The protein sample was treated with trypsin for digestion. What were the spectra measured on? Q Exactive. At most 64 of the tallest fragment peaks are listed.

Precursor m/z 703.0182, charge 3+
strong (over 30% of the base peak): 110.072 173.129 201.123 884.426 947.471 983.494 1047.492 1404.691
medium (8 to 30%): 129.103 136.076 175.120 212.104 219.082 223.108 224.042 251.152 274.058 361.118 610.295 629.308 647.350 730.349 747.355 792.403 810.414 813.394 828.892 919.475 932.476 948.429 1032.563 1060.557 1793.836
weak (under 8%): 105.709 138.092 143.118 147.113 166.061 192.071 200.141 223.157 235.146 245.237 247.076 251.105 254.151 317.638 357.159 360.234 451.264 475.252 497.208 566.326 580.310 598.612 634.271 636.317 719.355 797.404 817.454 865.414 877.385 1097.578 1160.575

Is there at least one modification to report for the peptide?
Yes, specifically oxidation on M13.

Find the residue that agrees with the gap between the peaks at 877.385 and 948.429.
Taking the difference yields 71.044, in agreement with alanine (A), residue mass 71.037.

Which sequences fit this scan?
SIIHNSSAHIVAM(ox)TGSYFR, 0.99

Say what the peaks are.
m/z 110.072: immonium H
m/z 136.076: immonium Y
m/z 173.129: a2
m/z 175.120: y1
m/z 201.123: b2
m/z 219.082: int(AM(ox))
m/z 223.157: int(IH-CO)
m/z 251.152: int(IH)
m/z 451.264: b4
m/z 580.310: b11 2+
m/z 629.308: y5
m/z 719.355: y13-H2O 2+
m/z 730.349: y6
m/z 792.403: b8-H2O
m/z 810.414: b8
m/z 813.394: y7-CH4SO
m/z 828.892: y15 2+
m/z 877.385: y7
m/z 884.426: b17-H2O 2+
m/z 919.475: a9
m/z 947.471: b9
m/z 948.429: y8
m/z 983.494: y9-CH4SO
m/z 1032.563: a10
m/z 1047.492: y9
m/z 1060.557: b10
m/z 1160.575: y10
m/z 1793.836: y16

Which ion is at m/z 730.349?
mz=730.349; ion=y6; description=the last 6 residues (TGSYFR), charge 1+

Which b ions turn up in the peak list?
b2, b4, b8, b9, b10 and b11.

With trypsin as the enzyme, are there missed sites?
No, none.

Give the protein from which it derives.
Putative ATP-dependent helicase YeeB (yeeB, O34469), residues 173 to 191.